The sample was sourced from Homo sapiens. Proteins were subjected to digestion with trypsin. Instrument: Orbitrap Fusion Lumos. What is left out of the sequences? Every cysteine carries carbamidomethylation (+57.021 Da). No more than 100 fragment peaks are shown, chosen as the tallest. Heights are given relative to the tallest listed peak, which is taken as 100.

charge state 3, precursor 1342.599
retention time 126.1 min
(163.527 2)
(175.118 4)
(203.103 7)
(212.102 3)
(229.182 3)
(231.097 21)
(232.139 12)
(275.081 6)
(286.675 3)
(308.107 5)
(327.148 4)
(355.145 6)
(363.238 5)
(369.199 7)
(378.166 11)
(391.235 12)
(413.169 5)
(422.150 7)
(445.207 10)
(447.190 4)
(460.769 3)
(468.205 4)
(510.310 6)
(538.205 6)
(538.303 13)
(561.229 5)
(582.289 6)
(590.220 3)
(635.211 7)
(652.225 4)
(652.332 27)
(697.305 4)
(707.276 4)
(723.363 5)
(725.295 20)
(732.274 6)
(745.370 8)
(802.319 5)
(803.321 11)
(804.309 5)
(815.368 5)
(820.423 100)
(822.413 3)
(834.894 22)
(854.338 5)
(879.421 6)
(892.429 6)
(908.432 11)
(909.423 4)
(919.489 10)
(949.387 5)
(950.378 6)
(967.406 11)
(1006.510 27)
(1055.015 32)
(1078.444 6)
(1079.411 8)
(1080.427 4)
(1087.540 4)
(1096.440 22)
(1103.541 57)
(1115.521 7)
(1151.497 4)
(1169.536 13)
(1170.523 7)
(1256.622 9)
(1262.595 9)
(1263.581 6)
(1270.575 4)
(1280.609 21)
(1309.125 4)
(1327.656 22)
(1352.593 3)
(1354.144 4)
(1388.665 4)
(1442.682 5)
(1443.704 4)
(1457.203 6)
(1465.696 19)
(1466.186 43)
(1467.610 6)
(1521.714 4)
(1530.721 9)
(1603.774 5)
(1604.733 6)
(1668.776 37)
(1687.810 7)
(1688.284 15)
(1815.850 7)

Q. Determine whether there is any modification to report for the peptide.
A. No.

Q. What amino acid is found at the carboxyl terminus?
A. Residue: arginine (R).

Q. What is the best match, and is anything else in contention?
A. TEFCNPAFEPESGPPCPPPVFPEDASYSVPAPWHGR - high, 99%

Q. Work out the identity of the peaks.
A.
y7 820.423
y20^2+ 1103.541
y27^2+ isotope 1466.186
y15 1668.776
y19^2+ 1055.015
y9 1006.510
y5 652.332
y15^2+ 834.894
y12 1327.656
b9 1096.440
y23^2+ 1280.609
b2 231.097
y27^2+ 1465.696
internal PPPVF 538.303
internal PPPV 391.235
y2 232.139
y16^2+ 908.432
b8 967.406
b3 378.166
y8 919.489
internal PAFE 445.207
y11 1256.622
b9-NH3 1079.411
y3 369.199
internal FCN 422.150
y16 1815.850
a2 203.103
b5-NH3 635.211
b6-NH3 732.274
b4 538.205
b9-H2O 1078.444
internal CN 275.081
b8-NH3 950.378
internal PPC 355.145
internal PEDA 413.169
b8-H2O 949.387
y6 723.363
y13 1442.682
internal FC 308.107
b7-H2O 802.319
y1 175.118
y24^2+ 1309.125
y28-NH3^2+ 1521.714
internal NP 212.102